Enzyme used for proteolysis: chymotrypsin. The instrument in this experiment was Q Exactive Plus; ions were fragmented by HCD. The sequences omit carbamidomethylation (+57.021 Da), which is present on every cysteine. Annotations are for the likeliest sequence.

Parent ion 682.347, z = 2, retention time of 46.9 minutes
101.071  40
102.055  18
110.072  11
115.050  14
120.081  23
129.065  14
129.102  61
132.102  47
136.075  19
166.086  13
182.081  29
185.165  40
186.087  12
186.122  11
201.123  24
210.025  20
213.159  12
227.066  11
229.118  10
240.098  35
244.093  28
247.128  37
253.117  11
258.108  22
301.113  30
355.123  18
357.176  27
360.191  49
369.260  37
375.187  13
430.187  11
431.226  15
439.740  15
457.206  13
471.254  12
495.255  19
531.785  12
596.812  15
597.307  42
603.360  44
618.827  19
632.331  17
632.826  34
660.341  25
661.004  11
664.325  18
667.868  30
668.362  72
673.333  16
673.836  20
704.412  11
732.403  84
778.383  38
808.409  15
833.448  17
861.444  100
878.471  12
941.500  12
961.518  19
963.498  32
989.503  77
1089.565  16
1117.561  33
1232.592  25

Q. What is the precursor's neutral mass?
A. M = (m/z − 1.00728) × 2 = 1362.679 Da.

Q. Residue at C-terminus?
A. Leucine or isoleucine [L/I].

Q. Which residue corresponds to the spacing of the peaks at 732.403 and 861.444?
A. The peaks are 129.041 apart, matching glutamate (E) with residue mass 129.043.

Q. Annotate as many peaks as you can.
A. 132.10 -> y1 +L; 247.13 -> y2 +D; 375.19 -> y3 +Q; 213.16 -> b2 +LV; 369.26 -> b3 +R; 603.36 -> b5 +YA; 732.40 -> b6 +E; 861.44 -> b7 +E; 431.23 -> b7(2+); 989.50 -> b8 +Q; 495.26 -> b8(2+); 1117.56 -> b9 +Q; 1232.59 -> b10 +D; 229.12 -> y2-18; 357.18 -> y3-18; 185.17 -> a2; 704.41 -> a6; 833.45 -> a7; 1089.57 -> a9; 673.33 -> parent-18(2+); 673.84 -> parent-17(2+); 240.10 -> int EQ-18; 244.09 -> int QD; 258.11 -> int EQ; 101.07 -> imm Q; 102.06 -> imm E; 136.08 -> imm Y

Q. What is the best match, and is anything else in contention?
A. LVRYAEEQQDL (very strong)

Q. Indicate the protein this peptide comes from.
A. AP-3 complex subunit beta-1 (AP3B1, O00203), residues 102 to 112; number of other genes with the same peptide: 1.